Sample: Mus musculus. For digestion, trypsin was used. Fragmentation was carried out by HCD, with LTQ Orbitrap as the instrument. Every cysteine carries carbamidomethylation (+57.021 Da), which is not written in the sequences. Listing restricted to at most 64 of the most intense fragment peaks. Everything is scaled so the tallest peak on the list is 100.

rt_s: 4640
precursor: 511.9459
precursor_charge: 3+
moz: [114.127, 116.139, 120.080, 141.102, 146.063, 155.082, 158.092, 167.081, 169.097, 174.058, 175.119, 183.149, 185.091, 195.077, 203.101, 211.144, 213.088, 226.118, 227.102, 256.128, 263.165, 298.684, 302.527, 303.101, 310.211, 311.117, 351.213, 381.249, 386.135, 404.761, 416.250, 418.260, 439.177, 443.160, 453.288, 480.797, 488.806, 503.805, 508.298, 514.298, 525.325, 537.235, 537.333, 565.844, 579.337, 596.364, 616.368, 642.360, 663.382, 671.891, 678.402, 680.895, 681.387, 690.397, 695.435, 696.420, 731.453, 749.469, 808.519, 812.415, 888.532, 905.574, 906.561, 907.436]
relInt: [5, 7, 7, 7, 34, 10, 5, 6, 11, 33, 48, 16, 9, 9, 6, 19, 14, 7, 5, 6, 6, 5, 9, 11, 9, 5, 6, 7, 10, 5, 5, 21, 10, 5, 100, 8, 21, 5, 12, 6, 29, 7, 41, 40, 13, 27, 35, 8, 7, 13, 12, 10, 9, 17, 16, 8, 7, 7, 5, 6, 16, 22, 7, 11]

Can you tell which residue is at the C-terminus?
R (arginine).

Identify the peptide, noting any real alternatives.
(ac)-METGPAPLVAPPRR
Assignment confidence: very strong
Competing matches: -

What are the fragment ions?
453.29 y8++ | 175.12 y1 | 537.33 y10++ | 565.84 y11++ | 616.37 y12++ | 146.06 a1 | 174.06 b1 | 525.33 y4 | 596.36 y5 | 905.57 y8 | 488.81 y9++ | 211.14 PL internal | 695.44 y6 | 183.15 PL-CO internal | 579.34 y5-NH3 | 508.30 y4-NH3 | 678.40 y6-NH3 | 169.10 PA internal | 303.10 b2 | 155.08 GP internal | 386.14 b3-H2O | 680.90 y13++ | 310.21 PLV internal | 381.25 APLV internal | 226.12 GPA internal | 141.10 PA-CO internal | 256.13 TGP internal | 351.21 PPR internal | 263.17 y4++ | 404.76 y7++ | 158.09 y1-NH3 | 443.16 b4-H2O | 298.68 y5++ | 808.52 y7

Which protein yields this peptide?
TBC1 domain family member 10B (Tbc1d10b, Q8BHL3), residues 1 to 14.

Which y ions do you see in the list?
y1, y4, y5, y6, y7, y8, y9, y10, y11, y12 and y13.